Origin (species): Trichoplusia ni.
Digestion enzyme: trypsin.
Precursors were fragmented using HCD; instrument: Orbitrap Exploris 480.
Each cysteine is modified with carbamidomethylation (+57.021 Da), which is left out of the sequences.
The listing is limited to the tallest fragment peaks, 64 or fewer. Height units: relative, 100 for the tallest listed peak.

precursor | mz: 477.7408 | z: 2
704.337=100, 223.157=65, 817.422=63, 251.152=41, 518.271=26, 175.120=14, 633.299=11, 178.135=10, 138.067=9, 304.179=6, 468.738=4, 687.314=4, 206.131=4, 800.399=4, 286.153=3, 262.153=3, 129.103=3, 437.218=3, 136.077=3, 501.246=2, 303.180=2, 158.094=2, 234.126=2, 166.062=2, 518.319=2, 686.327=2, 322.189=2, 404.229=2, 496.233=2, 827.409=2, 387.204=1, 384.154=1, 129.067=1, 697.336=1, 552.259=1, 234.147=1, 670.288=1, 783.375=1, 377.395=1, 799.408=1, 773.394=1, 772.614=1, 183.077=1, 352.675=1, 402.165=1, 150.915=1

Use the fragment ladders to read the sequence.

Precursor neutral mass is 953.467 Da (m/z 477.7408, charge state 2+).

y series (read from the C-terminus; start 19.018, water plus a proton):
y1 175.120: +156.102 = R
y2 303.180: +128.060 = Q
y3 404.229: +101.049 = T
y4 518.271: +114.042 = N
y5 633.299: +115.028 = D
y6 704.337: +71.038 = A
y7 817.422: +113.085 = L/I
Subtract the last y ion from the whole peptide (MH+): 137.05 = H

b ions read from the N-terminal end; the starting point is a proton (1.007):
b2 251.152: +250.145 = maybe H + L/I; order not shown
b3 322.189: +71.037 = A
b4 437.218: +115.029 = D

Answer: the peptide is HLADNTQR, with calculated mass 953.468 Da. The steps do not tell L from I, so the letters chosen there are not shown by the ladders.

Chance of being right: 99%
Marked peaks:
y1-NH3 158.094
y1 175.120
a2 223.157
b2 251.152
y2-NH3 286.153
y2 303.180
b3-H2O 304.179
b3 322.189
y6^2 352.675
y3-NH3 387.204
ADNT internal 402.165
y3 404.229
b4 437.218
precursor-H2O^2 468.738
y4-NH3 501.246
y4 518.271
y5 633.299
y6-H2O 686.327
y6-NH3 687.314
y6 704.337
y7-H2O 799.408
y7-NH3 800.399
y7 817.422